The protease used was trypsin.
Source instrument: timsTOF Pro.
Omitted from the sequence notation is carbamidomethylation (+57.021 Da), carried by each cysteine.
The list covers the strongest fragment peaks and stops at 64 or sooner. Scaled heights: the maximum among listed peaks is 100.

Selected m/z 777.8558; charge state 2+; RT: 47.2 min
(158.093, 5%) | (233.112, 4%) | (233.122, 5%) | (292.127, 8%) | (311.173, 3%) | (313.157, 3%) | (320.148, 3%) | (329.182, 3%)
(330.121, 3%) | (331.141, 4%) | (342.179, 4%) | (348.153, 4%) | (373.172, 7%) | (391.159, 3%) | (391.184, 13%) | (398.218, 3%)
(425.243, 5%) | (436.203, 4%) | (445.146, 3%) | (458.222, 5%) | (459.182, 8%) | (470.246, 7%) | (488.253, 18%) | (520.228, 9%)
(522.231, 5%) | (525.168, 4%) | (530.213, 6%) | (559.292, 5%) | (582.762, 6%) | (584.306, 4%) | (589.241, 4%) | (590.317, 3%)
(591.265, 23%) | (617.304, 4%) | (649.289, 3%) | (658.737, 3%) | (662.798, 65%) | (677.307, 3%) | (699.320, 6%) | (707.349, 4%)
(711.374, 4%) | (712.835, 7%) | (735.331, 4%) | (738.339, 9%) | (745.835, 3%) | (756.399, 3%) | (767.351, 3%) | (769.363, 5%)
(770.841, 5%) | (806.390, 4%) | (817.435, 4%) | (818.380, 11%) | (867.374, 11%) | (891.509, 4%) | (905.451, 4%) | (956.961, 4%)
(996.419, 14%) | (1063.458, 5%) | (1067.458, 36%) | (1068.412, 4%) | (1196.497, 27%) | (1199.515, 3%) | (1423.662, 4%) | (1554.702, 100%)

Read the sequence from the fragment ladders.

The neutral mass is 1553.697 Da for the 2+ precursor at m/z 777.8558.

From the C-terminus, the y series, with water plus one proton (19.018) as its origin:
y(n) 391.184: +372.166 = tentatively W + W
y(n) 520.228: +129.044 = E
y(n) 591.265: +71.037 = A
y(n) 738.339: +147.074 = F
y(n) 867.374: +129.035 = E
y(n) 996.419: +129.045 = E
y(n) 1067.458: +71.039 = A
y(n) 1196.497: +129.039 = E
y(n) 1423.662: +227.165 = possibly K + V (order not shown)
How far from the last y ion to MH+? 131.04 = M

b series | from N-terminus | start H+ (1.007):
b(n) 488.253: +487.246 = a stretch of undetermined residues
b(n) 559.292: +71.039 = A

Combined: M<227.165>EAEEFAE<372.166>. These steps give only the mass of each gap.

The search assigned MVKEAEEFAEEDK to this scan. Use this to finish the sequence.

Gap 227.165 -> VK (227.163)
Gap 372.166 -> EDK (372.164)
Total: 1553.692 Da calculated, 1553.697 Da from the precursor.

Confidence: almost certain
Interpreted peaks: 311.173: internal KEA-H2O; 329.182: internal KEA; 373.172: y3-H2O; 391.184: y3; 470.246: b4-H2O; 488.253: b4; 520.228: y4; 559.292: b5; 582.762: b10++; 591.265: y5; 662.798: y11++; 738.339: y6; 867.374: y7; 996.419: y8; 1067.458: y9; 1196.497: y10; 1423.662: y12; 1554.702: p